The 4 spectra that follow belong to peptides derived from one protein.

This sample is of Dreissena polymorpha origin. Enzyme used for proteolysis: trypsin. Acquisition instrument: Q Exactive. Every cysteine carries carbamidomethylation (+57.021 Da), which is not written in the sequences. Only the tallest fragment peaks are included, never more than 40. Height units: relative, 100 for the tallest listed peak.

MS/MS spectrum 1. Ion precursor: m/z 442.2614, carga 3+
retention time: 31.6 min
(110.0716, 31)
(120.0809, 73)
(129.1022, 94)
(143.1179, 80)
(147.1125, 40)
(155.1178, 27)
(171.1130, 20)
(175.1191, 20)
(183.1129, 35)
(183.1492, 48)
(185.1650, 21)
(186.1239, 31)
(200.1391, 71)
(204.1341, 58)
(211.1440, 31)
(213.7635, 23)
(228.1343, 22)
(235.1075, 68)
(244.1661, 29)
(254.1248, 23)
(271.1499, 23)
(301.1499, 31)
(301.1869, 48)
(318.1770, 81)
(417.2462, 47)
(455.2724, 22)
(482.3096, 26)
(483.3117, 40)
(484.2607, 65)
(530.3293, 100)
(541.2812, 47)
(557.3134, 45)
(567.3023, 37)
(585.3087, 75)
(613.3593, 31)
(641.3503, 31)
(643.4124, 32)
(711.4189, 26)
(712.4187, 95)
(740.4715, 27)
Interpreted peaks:
147.1125  y1 +K
204.1341  y2 +G
318.1770  y3 +N
417.2462  y4 +V
530.3293  y5 +L
643.4124  y6 +I
740.4715  y7 +P
271.1499  b2 +NR
484.2607  b4 +VN
585.3087  b5 +T
129.1022  y1-H2O
186.1239  y2-H2O
301.1499  y3-NH3
254.1248  b2-NH3
567.3023  b5-H2O
557.3134  a5
Putative IDs:
* NRVNTPILVNGK (0.99)

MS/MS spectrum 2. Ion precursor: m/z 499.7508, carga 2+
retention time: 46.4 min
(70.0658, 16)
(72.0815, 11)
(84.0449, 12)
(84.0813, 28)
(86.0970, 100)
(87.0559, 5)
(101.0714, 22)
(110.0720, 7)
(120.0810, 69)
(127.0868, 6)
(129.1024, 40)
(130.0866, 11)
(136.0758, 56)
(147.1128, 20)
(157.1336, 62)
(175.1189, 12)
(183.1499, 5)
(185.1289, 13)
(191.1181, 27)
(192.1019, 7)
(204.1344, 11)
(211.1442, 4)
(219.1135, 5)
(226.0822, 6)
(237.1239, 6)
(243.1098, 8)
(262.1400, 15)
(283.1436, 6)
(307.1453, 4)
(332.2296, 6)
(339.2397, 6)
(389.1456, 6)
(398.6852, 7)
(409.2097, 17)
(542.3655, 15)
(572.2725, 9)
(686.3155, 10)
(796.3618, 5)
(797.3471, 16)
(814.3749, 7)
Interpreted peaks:
147.1128  y1 +K
262.1400  y2 +D
409.2097  y3 +F
572.2725  y4 +Y
686.3155  y5 +N
814.3749  y6 +Q
185.1289  b2 +AL
129.1024  y1-H2O
130.0866  y1-NH3
796.3618  y6-H2O
797.3471  y6-NH3
398.6852  y6-H2O(2+)
157.1336  a2
243.1098  int QN
84.0449  Imm-Q-NH3
84.0813  Imm-K-NH3
86.0970  Imm-L/I
87.0559  Imm-N
101.0714  Imm-Q
120.0810  Imm-F
136.0758  Imm-Y
Putative IDs:
* ALQNYFDK (0.99)

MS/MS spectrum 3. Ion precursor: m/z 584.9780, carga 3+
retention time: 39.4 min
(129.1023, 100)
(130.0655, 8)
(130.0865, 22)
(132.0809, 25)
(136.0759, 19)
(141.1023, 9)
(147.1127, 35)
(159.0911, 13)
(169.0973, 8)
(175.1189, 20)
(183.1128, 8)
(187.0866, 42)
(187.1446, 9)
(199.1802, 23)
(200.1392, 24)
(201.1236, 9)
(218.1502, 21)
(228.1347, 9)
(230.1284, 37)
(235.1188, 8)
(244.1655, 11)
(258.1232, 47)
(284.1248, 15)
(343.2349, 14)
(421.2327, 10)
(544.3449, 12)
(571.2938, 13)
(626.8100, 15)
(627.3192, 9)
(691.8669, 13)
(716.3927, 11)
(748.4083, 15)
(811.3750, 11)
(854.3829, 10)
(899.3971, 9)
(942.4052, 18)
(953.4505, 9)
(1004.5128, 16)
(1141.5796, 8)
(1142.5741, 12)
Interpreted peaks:
147.1127  y1 +K
218.1502  y2 +A
544.3449  y6
716.3927  y8 +GD
1004.5128  y10 +CK
1141.5796  y11 +H
571.2938  y11(2+)
691.8669  y13(2+) +LQ
748.4083  y14(2+) +L
258.1232  b2 +AW
129.1023  y1-H2O
130.0865  y1-NH3
200.1392  y2-H2O
201.1236  y2-NH3
626.8100  y12-NH3(2+)
230.1284  a2
228.1347  int VGA
159.0911  Imm-W
Putative IDs:
* AWLLQHCKGDVGAVAK (0.99)

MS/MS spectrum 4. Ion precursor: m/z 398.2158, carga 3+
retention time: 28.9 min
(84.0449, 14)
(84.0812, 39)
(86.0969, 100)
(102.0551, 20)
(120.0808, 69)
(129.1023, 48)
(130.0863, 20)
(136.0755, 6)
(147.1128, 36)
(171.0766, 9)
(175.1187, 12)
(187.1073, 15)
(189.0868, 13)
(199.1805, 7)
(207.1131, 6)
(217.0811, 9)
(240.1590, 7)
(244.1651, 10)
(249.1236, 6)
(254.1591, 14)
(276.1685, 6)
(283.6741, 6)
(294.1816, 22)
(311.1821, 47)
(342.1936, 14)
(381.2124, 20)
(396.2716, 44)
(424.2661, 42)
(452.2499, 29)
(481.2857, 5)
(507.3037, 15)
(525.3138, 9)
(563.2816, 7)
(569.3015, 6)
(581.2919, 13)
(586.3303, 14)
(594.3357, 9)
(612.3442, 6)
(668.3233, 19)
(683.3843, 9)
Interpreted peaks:
147.1128  y1 +K
294.1816  y2 +F
381.2124  y3 +S
452.2499  y4 +A
581.2919  y5 +E
668.3233  y6 +S
254.1591  b2 +RP
311.1821  b3 +G
424.2661  b4 +L
525.3138  b5 +T
612.3442  b6 +S
129.1023  y1-H2O
130.0863  y1-NH3
276.1685  y2-H2O
563.2816  y5-H2O
507.3037  b5-H2O
594.3357  b6-H2O
396.2716  a4
171.0766  int TS-H2O
189.0868  int TS
217.0811  int SE
84.0449  Imm-E-H2O
84.0812  Imm-K-NH3
86.0969  Imm-L/I
102.0551  Imm-E
120.0808  Imm-F
Putative IDs:
* RPGLTSEASFK (0.99)

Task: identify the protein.
Glucose-6-phosphate isomerase (DPMN_173383, A0A9D4E2K9).

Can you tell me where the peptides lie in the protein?
RPGLTSEASFK (6-16), ALQNYFDK (17-24), NRVNTPILVNGK (110-121), AWLLQHCKGDVGAVAK (231-246).

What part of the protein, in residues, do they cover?
47 of 559 residues covered (8%).